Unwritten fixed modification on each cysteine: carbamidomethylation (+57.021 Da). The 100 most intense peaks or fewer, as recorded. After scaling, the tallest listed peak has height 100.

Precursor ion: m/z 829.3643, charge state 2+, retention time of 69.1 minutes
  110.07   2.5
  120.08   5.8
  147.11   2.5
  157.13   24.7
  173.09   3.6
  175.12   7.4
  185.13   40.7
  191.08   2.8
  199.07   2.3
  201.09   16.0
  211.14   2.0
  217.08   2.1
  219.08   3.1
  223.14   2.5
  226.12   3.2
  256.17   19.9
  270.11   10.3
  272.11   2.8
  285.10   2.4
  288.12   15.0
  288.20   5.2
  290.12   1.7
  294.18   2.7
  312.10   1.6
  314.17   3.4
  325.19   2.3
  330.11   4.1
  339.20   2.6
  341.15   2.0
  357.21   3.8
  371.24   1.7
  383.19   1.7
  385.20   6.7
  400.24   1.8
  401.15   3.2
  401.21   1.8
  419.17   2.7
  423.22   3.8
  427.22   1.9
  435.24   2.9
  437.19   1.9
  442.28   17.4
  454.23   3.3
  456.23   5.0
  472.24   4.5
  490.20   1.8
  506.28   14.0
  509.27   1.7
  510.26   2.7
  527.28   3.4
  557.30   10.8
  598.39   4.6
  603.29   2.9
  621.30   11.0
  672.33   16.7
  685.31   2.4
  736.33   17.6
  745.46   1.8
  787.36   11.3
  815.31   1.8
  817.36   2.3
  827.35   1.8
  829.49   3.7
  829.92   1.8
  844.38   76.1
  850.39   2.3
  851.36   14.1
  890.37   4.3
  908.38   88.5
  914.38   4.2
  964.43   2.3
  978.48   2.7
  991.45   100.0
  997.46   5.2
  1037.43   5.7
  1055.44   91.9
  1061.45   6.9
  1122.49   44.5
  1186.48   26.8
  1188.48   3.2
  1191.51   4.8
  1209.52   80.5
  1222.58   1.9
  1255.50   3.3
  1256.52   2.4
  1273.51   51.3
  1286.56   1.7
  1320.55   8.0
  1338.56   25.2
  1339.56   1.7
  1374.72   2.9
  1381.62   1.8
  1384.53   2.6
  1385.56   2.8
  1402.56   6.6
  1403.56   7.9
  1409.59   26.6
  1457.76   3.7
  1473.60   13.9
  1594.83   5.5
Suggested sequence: ALAESMFGDDDAM[Oxidation]IR - 99%
Modifications: oxidation on M13; Explained intensity: 85%; Cleavages seen: 13 of 14; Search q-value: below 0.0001; From protein: ATP-dependent Clp protease ATP-binding subunit ClpC (clpC, Q99W78); Neutral mass: 1656.714 Da
Fragment matches: 120.08 is imm. F | 157.13 is a2 | 173.09 is internal AE-CO | 175.12 is y1 | 185.13 is b2 | 191.08 is internal SM-CO | 199.07 is internal ES-H2O | 201.09 is internal AE | 217.08 is internal ES | 219.08 is internal SM | 256.17 is b3 | 270.11 is internal AES-H2O | 288.12 is internal AES | 288.20 is y2 | 314.17 is internal LAE | 371.24 is y3-CH4SO | 401.21 is internal LAES | 435.24 is y3 | 442.28 is y4-CH4SO | 454.23 is b5-H2O | 472.24 is b5 | 506.28 is y4 | 557.30 is y5-CH4SO | 621.30 is y5 | 672.33 is y6-CH4SO | 736.33 is y6 | 787.36 is y7-CH4SO | 844.38 is y8-CH4SO | 851.36 is y7 | 890.37 is y8-H2O | 908.38 is y8 | 991.45 is y9-CH4SO | 1037.43 is b10 | 1055.44 is y9 | 1122.49 is y10-CH4SO | 1186.48 is y10 | 1209.52 is y11-CH4SO | 1255.50 is y11-H2O | 1273.51 is y11 | 1338.56 is y12-CH4SO | 1339.56 is y12-CH4SO M+1 | 1402.56 is y12 | 1403.56 is y12 M+1 | 1409.59 is y13-CH4SO | 1473.60 is y13

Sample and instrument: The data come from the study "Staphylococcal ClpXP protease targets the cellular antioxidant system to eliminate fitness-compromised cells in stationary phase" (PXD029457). Taxonomy: Staphylococcus aureus. Protein cleavage by trypsin. Instrument of acquisition: Orbitrap Fusion Lumos.